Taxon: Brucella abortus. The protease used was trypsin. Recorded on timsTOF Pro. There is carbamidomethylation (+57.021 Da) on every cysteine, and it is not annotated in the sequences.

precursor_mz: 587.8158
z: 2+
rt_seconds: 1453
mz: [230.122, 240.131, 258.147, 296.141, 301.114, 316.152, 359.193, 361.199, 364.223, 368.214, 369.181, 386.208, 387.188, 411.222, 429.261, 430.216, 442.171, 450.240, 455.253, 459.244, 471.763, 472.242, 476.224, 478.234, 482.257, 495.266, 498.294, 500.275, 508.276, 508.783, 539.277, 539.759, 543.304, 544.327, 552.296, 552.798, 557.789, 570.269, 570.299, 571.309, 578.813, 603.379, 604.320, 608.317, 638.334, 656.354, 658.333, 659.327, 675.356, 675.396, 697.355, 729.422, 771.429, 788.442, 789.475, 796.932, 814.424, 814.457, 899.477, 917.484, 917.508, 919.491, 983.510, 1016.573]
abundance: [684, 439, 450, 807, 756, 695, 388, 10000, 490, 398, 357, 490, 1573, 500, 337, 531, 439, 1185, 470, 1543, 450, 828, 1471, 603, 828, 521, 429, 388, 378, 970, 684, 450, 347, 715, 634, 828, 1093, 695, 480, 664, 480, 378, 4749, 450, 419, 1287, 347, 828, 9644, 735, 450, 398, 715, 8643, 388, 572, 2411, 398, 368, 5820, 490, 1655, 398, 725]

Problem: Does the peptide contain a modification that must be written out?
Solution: Nope.

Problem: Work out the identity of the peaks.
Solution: 240.131 is b3-H2O, 258.147 is b3, 316.152 is int SVE, 359.193 is a4, 361.199 is y2, 369.181 is b4-H2O, 386.208 is y6-NH3++, 387.188 is b4, 450.240 is y7-H2O++, 459.244 is y7++, 476.224 is y3, 482.257 is b5-H2O, 500.275 is b5, 508.783 is y8++, 552.296 is y9++, 552.798 is y9++ 13C, 571.309 is b6, 578.813 is p-H2O++, 604.320 is y4, 658.333 is y5-NH3, 675.356 is y5, 788.442 is y6, 814.424 is b8, 899.477 is y7-H2O, 917.484 is y7

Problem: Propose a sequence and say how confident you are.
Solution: ASVELAKDWR (almost certain, 99%)